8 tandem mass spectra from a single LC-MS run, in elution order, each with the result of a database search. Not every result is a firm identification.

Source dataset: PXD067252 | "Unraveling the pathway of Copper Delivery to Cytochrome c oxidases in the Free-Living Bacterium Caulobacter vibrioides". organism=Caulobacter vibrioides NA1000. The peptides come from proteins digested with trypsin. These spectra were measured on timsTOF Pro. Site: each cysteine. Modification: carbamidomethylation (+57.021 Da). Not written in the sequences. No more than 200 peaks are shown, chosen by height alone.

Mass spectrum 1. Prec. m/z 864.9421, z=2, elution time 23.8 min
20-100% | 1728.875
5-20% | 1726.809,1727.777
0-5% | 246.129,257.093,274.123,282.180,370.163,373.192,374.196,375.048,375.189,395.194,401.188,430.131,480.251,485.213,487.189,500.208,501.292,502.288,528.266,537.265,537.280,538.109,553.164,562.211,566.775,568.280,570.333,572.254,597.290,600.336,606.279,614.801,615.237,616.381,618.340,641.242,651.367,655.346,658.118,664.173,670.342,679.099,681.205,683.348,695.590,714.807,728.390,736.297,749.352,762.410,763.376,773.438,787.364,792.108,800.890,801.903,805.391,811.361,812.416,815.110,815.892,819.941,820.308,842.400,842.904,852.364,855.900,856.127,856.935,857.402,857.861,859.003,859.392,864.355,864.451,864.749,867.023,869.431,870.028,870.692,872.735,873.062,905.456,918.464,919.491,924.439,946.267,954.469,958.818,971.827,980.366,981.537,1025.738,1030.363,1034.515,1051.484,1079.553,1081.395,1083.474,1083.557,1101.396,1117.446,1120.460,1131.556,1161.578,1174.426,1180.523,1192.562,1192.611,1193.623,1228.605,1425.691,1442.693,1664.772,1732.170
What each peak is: y7+ = 749.352, y8+ +R = 905.456, y10+ +PE = 1131.556, y11+ +P = 1228.605, y11++ = 614.801, y13++ +VK = 728.390, b2+ +LC = 274.123, b3+ +V = 373.192, b4+ +K = 501.292, b10+ = 1192.611, b13++ +TMT = 763.376, y12-NH3++ = 670.342, a2+ = 246.129, precursor+ = 1728.875, b10+ iso1 = 1193.623
Putative peptide: LCVKPPERPDTMTGK
Conf.: 90%
Next best: none found
Modified residues: only the fixed ones
Error: -0.1 ppm
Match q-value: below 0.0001
Protein: Ferrous iron transport protein B (CCNA_00749, A0A0H3C5G5)
Location: 213-227
Residues whose order the peaks leave open: L1-C2, P6-E7, P9-D10, T11-T13, G14-K15

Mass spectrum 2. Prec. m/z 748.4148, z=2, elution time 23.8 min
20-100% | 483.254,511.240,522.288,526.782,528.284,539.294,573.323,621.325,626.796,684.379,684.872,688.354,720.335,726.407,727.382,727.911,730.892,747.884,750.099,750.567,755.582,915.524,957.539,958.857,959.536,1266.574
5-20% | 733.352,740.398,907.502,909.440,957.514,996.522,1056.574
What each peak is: y5+ = 573.323, y6+ +D = 688.354, y8+ +LR = 957.539, b5+ = 539.294, b9++ = 526.782
Putative peptide: RVPADLRDEVTPK
Conf.: 90%
Next best: none found
Modified residues: none
Error: -0.3 ppm
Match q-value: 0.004
Protein: ATP-dependent protease ATPase subunit HslU (hslU, B8GW06)
Location: 39-51
Residues whose order the peaks leave open: R1-D5, L6-R7, V10-K13

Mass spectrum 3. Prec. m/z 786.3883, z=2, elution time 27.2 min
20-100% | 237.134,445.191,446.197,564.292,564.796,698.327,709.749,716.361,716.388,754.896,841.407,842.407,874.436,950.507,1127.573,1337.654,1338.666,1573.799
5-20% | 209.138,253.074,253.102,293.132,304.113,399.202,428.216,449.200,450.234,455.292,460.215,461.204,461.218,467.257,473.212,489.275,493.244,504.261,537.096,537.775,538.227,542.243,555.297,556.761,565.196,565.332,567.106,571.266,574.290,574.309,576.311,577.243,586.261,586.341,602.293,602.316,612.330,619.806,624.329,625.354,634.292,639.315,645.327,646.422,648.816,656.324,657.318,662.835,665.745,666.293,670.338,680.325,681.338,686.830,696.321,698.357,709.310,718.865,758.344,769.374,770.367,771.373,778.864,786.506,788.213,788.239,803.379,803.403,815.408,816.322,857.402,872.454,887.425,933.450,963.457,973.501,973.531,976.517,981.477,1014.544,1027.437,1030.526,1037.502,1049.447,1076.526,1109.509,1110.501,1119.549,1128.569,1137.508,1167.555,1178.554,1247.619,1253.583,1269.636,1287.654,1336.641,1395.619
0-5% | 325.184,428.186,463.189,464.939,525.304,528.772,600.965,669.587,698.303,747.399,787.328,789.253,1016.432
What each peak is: y5+ = 574.290, y6+ +A = 645.327, y7+ +A = 716.361, y8+ +S = 803.403, y9+ +A = 874.436, y10+ +V = 973.501, y11+ +G = 1030.526, y12+ +P = 1127.573, y12++ = 564.292, b4+ = 445.191, b5+ +P = 542.243, b7+ +GV = 698.327, b8+ +A = 769.374, y7-H2O+ = 698.357, y9-NH3+ = 857.402, b7-H2O+ = 680.325, a7+ = 670.338, internal PGVA = 325.184, y12++ iso1 = 564.796, y12+ iso1 = 1128.569
Putative peptide: LSEDPGVASAAANVDR
Conf.: 90%
Next best: none found
Modified residues: none
Error: +2.1 ppm
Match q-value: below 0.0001
Protein: Glucan 1,4-beta-glucosidase (celD, A0A0H3C9L1)
Location: 648-663
Residues whose order the peaks leave open: L1-D4, A12-R16

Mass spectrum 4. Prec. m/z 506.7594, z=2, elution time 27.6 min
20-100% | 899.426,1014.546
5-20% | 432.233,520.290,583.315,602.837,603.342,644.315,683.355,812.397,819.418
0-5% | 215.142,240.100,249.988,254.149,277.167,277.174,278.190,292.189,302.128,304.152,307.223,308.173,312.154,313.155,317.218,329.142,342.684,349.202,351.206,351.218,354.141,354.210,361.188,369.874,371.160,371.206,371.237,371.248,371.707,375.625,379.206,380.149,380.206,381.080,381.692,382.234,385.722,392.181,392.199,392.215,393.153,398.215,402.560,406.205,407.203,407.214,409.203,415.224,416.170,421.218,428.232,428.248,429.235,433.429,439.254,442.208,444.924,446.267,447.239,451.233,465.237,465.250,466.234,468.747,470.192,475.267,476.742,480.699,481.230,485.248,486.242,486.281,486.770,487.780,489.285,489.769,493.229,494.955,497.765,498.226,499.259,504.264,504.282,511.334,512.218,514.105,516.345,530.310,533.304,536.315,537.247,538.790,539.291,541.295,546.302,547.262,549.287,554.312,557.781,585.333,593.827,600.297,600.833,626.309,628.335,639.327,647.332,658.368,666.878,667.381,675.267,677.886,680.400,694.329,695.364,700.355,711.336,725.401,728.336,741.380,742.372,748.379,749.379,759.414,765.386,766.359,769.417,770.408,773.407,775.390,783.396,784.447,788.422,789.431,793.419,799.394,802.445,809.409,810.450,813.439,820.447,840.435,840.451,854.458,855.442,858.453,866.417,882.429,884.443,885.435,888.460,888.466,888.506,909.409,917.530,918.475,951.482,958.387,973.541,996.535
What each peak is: y3+ +MTR = 407.203, y4+ +I = 520.290, y5+ +Y = 683.355, y6+ +E = 812.397, y7+ +S = 899.426, b4+ = 493.229, b3-H2O+ = 312.154, a4+ = 465.237
Putative peptide: ISEYIMTR
Conf.: 99%
Next best: none found
Modified residues: none
Error: -1.6 ppm
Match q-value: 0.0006
Protein: Phosphoribosylaminoimidazole-succinocarboxamide synthase 1 (purC1, Q9A5F9)
Location: 54-61
Residues whose order the peaks leave open: M6-R8

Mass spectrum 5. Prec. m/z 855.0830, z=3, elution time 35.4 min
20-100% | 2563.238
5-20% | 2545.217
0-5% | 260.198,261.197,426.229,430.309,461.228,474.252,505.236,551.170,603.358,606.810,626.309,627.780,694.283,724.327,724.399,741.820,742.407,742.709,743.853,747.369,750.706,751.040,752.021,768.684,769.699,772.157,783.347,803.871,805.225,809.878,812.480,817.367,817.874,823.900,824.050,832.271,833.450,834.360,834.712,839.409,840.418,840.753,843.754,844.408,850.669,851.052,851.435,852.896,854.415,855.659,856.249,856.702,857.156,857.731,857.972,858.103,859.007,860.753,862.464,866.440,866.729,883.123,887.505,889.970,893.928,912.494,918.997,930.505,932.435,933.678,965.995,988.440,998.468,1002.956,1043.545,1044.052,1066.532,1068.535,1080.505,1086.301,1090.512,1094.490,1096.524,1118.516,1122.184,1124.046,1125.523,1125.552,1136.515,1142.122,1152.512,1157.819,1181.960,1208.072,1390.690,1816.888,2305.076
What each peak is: y2+ +LK = 260.198, y4+ +VA = 430.309, y8+ = 833.450, y9+ +P = 930.505, y16++ = 840.418, y17+ +H = 1816.888, y20++ +DFI = 1096.524, b7+ = 747.369, b15++ = 817.367, b22++ = 1152.512, y9-H2O+ = 912.494, precursor+ = 2563.238
Putative peptide: EKGGDFIHGFTYSGHPTCAAVALK
Conf.: 60%
Next best: none found

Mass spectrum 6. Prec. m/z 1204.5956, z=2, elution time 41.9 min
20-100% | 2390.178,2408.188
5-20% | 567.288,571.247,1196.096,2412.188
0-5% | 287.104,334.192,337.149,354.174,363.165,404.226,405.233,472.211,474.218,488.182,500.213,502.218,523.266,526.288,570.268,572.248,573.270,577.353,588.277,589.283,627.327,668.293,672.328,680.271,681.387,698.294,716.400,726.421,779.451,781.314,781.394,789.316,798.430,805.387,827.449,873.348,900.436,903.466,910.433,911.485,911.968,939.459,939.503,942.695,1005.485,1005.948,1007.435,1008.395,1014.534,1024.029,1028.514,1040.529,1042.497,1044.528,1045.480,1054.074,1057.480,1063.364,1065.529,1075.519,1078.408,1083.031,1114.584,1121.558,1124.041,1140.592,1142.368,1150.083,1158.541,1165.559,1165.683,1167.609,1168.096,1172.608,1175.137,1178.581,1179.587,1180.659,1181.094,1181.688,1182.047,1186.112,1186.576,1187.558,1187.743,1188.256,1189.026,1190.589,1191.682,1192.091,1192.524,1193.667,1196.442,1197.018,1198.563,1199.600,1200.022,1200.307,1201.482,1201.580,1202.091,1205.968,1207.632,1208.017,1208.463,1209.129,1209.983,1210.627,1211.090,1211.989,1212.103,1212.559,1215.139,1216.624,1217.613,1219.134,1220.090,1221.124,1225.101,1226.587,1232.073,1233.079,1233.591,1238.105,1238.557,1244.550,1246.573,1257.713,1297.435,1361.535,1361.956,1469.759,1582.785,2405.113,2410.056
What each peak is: y4+ = 404.226, y5+ +Y = 567.288, y7+ +VI = 779.451, y8+ +C = 939.459, y20++ = 1140.592, b3+ +QPQ = 354.174, b5+ +YA = 588.277, b7+ +PL = 798.430, b13+ = 1469.759, y19-H2O++ = 1083.031, b3-NH3+ = 337.149, b4-NH3+ = 500.213, b5-H2O+ = 570.268, b5-NH3+ = 571.247, b6-NH3+ = 668.293, b7-NH3+ = 781.394, precursor-NH3++ = 1196.096, precursor+ = 2408.188, internal QYA = 363.165, internal PLSVE = 526.288, y4+ iso1 = 405.233, b5-NH3+ iso1 = 572.248, b5+ iso1 = 589.283
Putative peptide: QPQYAPLSVEEQVCVIYAGTR
Conf.: 90%
Next best: none found
Modified residues: only the fixed ones
Error: -3.1 ppm
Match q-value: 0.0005
Protein: ATP synthase subunit alpha (atpA, B8H5I2)
Location: 431-451
Residues whose order the peaks leave open: P2-Q3, Y4-A5, P6-L7, S8-V13, V15-I16, A18-R21

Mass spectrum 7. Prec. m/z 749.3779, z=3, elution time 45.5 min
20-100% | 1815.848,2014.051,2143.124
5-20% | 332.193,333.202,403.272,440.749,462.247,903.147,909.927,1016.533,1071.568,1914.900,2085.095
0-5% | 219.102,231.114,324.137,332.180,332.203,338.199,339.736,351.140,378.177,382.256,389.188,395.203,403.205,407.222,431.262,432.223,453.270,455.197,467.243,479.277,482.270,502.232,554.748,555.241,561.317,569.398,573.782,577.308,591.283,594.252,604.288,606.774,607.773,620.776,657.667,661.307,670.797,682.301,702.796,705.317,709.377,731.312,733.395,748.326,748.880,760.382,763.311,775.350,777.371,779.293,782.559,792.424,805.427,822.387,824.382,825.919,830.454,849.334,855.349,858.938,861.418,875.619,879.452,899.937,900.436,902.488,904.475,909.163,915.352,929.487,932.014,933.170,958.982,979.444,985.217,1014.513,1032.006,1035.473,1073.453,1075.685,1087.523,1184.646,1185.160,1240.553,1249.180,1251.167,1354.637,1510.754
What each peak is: y3+ +YPK = 407.222, y11+ = 1354.637, y14++ +VGH = 824.382, y16+ +PA = 1815.848, y17+ +V = 1914.900, y18++ +L = 1014.513, b3+ +AFL = 332.193, b4+ +V = 431.262, y10-H2O++ = 604.288, internal PAVGHE = 591.283
Putative peptide: AFLVPAVGHEWMAEMVAYPK
Conf.: 90%
Next best: none found
Modified residues: none
Error: +2.4 ppm
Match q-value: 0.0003
Protein: Uncharacterized protein (CCNA_02986, A0A0H3CB51)
Location: 50-69
Residues whose order the peaks leave open: A1-F2, P5-A6, V7-H9, E10-A17, Y18-K20

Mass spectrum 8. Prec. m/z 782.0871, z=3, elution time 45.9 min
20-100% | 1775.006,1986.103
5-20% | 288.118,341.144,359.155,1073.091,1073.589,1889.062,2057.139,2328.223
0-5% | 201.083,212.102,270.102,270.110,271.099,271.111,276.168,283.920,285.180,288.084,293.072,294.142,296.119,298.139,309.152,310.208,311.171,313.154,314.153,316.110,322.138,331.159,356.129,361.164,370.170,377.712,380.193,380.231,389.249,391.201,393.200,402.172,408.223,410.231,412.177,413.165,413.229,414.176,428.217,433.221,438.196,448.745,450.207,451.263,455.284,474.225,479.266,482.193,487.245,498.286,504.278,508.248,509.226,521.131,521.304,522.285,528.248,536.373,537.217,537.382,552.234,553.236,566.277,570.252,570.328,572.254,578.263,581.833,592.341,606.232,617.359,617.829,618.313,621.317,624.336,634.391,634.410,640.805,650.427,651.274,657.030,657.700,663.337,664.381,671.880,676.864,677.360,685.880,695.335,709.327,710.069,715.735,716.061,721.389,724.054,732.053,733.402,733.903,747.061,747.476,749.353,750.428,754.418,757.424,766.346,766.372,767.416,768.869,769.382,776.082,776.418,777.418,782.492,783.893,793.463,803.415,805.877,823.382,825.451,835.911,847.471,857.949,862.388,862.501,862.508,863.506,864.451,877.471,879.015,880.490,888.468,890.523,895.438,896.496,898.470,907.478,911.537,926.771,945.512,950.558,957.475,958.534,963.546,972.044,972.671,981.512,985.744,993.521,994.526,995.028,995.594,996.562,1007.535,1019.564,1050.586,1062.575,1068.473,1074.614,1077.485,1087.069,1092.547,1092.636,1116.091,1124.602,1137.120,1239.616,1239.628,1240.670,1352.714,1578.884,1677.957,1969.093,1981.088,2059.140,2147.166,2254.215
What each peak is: y2+ +TR = 276.168, y3+ +L = 389.249, y4+ +D = 504.278, y5+ +L = 617.359, y6+ +H = 754.418, y6++ = 377.712, y7+ +A = 825.451, y7++ = 413.229, y8+ +A = 896.496, y8++ = 448.745, y9++ +V = 498.286, y10+ +E = 1124.602, y11+ +D = 1239.628, y12+ +L = 1352.714, y12++ = 676.864, y13++ +L = 733.402, y14+ +I = 1578.884, y15+ +V = 1677.957, y16+ +P = 1775.006, y17+ +N = 1889.062, y18+ +P = 1986.103, y19+ +A = 2057.139, y21++ +ES = 1137.120, b2+ +AE = 201.083, b3+ +S = 288.118, b4+ +A = 359.155, b6+ +PN = 570.252, b8+ +PV = 766.372, b17++ = 864.451, y4-NH3+ = 487.245, y16-H2O++ = 879.015, y18-NH3+ = 1969.093, b3-H2O+ = 270.110, b4-H2O+ = 341.144, b5-H2O+ = 438.196, b6-H2O+ = 552.234, b8-NH3+ = 749.353, a4+ = 331.159, precursor-H2O+++ = 776.082, internal PN = 212.102, internal NPV = 311.171, internal SAPN = 370.170, internal APNP = 380.193, internal PNPV = 408.223, internal ILLD = 455.284, internal PNPVI = 521.304, internal PNPVIL = 634.391, y13++ iso1 = 733.903, precursor-H2O+++ iso1 = 776.418
Putative peptide: AESAPNPVILLDEVAAHLDLTR
Conf.: 99%
Next best: none found
Modified residues: none
Error: -1.7 ppm
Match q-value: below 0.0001
Protein: DNA replication and repair protein RecF (recF, B8GXP9)
Location: 318-339
Residues whose order the peaks leave open: T21-R22